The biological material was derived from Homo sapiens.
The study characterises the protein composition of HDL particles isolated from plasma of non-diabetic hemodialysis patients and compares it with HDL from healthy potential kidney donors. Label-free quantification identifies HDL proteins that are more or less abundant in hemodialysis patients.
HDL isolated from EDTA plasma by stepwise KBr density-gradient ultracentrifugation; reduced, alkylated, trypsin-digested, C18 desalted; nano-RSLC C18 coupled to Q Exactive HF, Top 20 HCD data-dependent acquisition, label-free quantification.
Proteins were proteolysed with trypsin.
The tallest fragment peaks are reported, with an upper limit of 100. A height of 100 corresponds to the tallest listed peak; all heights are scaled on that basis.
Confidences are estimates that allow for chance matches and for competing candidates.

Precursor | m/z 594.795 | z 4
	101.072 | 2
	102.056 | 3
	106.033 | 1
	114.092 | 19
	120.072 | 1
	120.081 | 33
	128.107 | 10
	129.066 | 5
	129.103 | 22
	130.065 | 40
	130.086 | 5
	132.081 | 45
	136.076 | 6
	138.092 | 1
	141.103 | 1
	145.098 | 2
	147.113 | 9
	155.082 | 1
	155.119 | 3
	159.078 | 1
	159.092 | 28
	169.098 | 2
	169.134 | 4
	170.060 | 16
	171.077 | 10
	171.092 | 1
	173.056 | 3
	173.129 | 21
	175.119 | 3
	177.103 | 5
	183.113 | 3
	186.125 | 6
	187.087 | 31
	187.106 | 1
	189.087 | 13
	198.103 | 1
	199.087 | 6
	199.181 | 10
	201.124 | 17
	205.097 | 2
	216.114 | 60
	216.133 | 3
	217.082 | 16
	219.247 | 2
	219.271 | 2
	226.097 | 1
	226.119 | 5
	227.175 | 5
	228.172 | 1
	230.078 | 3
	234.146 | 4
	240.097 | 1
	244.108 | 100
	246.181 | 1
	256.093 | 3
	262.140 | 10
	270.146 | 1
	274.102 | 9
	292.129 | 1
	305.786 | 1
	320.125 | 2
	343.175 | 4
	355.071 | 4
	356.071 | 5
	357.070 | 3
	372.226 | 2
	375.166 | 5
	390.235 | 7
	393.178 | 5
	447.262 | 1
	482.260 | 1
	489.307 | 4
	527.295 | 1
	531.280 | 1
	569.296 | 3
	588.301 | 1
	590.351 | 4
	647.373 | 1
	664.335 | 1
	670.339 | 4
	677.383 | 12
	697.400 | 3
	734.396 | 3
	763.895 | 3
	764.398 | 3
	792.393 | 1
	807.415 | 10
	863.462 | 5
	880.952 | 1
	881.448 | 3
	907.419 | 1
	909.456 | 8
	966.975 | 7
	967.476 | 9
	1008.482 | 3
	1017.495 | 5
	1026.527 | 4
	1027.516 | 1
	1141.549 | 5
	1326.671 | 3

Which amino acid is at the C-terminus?
Lysine, i.e. K.

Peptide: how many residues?
Residues: 20.

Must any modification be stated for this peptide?
Yes. Modification entry: carbamidomethylation on K11.

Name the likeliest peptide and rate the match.
GWVTDGFSSLK(+57.02)DYWSTVKDK
Estimated confidence: fairly confident

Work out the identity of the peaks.
imm(F) 120.081 | y_1-H2O 129.103 | y_1-NH3 130.086 | imm(Y) 136.076 | y_1 147.113 | imm(W) 159.092 | internal ST-H2O 171.077 | internal DG 173.056 | internal VT-CO 173.129 | internal GF-CO 177.103 | internal VT-H2O 183.113 | y_3-NH3++ 187.106 | internal ST 189.087 | internal VT 201.124 | internal GF 205.097 | a_2 216.114 | internal TD 217.082 | b_2-H2O 226.097 | internal VK 228.172 | b_2 244.108 | internal TDG-H2O 256.093 | y_2 262.140 | internal TDG 274.102 | internal GFS 292.129 | internal DGF 320.125 | b_3 343.175 | y_3-H2O 372.226 | internal WST 375.166 | y_3 390.235 | y_4 489.307 | y_5 590.351 | y_6 677.383 | y_12++ 763.895 | y_12++ iso1 764.398 | y_13++ 807.415 | y_7 863.462 | y_14++ 880.952 | y_14++ iso1 881.448 | y_15++ 909.456 | y_16++ 966.975 | y_16++ iso1 967.476 | y_17-H2O++ 1008.482 | y_17++ 1017.495 | y_8 1026.527 | y_9 1141.549 | y_10 1326.671

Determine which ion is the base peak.
m/z 244.108 is due to b_2, that is, the first 2 residues (GW), charge 1+.

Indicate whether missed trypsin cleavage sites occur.
missed=1; after K18.

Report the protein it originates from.
Apolipoprotein C-III (APOC3, P02656), residues 61 to 80.

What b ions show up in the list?
b2 and b3.